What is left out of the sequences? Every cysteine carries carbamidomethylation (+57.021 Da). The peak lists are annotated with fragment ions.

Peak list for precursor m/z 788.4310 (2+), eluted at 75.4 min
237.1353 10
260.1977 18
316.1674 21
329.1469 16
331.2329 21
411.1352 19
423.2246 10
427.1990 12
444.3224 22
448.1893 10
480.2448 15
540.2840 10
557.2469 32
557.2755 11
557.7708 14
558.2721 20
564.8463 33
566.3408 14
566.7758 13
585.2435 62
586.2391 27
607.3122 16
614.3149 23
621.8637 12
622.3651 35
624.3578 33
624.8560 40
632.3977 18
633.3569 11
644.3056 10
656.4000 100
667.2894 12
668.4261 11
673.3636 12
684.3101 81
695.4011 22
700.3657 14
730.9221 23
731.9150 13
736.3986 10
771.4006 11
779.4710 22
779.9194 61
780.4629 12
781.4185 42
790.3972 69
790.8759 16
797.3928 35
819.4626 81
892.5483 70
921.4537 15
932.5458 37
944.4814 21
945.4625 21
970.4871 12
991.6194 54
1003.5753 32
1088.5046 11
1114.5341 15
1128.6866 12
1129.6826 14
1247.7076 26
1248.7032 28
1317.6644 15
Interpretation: unassigned
Measured neutral mass: 1574.847 Da

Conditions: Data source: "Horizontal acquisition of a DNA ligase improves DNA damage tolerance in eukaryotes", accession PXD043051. Sampled organism(s): Adineta vaga. Sample conditions: material: whole animal soluble protein extract. Digestion enzyme: trypsin. Instrument: timsTOF Pro.